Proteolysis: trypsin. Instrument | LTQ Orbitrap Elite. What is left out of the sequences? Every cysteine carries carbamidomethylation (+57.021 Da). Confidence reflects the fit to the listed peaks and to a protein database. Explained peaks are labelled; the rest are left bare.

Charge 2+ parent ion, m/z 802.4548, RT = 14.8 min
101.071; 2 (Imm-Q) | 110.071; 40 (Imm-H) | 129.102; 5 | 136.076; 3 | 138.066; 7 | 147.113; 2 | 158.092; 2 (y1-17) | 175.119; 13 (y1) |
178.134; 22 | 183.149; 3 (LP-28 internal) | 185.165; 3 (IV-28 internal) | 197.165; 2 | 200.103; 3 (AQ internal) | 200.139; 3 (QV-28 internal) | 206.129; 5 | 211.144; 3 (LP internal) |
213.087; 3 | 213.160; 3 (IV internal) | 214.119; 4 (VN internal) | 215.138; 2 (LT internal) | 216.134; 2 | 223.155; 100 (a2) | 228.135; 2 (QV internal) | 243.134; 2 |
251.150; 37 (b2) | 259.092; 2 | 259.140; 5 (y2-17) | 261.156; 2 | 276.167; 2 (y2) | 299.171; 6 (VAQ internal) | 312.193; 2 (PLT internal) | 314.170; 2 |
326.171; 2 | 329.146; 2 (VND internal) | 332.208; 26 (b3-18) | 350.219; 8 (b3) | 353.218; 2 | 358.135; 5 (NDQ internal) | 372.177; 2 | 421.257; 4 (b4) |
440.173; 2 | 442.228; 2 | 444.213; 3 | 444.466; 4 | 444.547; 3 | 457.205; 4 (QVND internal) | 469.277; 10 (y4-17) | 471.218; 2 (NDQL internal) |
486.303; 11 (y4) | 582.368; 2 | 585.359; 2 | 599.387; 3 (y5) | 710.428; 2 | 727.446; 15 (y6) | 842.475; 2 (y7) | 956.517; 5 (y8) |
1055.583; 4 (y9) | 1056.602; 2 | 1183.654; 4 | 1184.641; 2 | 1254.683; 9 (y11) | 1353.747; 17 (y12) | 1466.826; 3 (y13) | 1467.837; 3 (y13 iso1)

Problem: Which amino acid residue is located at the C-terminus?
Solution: R, that is, arginine.

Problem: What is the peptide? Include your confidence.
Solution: HIVAQVNDQLPLTR (99%)

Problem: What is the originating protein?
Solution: Carnitine O-acetyltransferase mitochondrial (CSKR_100338, A0A419PE51, Clonorchis sinensis), residues 192 to 205.

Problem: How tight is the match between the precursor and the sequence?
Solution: The theoretical m/z is 802.4494, which gives an error of +6.8 ppm.